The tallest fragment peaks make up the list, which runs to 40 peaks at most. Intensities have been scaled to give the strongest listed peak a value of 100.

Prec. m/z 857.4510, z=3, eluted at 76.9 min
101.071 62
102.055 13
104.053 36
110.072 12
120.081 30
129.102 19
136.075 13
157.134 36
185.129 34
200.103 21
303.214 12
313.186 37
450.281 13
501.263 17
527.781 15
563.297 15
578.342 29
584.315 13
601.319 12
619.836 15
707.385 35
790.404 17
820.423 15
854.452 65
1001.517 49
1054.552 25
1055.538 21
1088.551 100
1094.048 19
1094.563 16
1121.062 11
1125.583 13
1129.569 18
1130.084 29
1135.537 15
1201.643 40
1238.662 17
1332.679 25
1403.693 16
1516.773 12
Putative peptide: LAQAGNEKLELAMLSFFEQFRK - 0.99
PTMs: none | Matched intensity: 85% | Neutral mass: 2569.331 Da | Stretches of unproven order: L1-A2, G5-E10, R21-K22
Ion assignments: 1088.551 y8, 854.452 y6, 101.071 imm Q, 1001.517 y7, 1201.643 y9, 313.186 b3, 104.053 imm M, 157.134 a2, 707.385 y5, 185.129 b2, 120.081 imm F, 578.342 y4, 1332.679 y10, 1054.552 b10, 200.103 int AQ, 129.102 y1-H2O, 1094.048 y18 2+, 1129.569 y19 2+, 501.263 y7 2+, 1238.662 b12, 1403.693 y11, 527.781 b10 2+, 619.836 b12 2+, 450.281 y3, 584.315 b11 2+, 1125.583 b20-H2O 2+, 102.055 imm E, 601.319 y9 2+, 1516.773 y12, 303.214 y2, 1121.062 y19-NH3 2+

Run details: The sample originates from Homo sapiens. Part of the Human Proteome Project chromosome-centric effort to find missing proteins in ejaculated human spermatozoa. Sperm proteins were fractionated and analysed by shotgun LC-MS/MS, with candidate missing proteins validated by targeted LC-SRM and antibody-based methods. Protein digestion was performed with trypsin. The peptide ions were fragmented by HCD.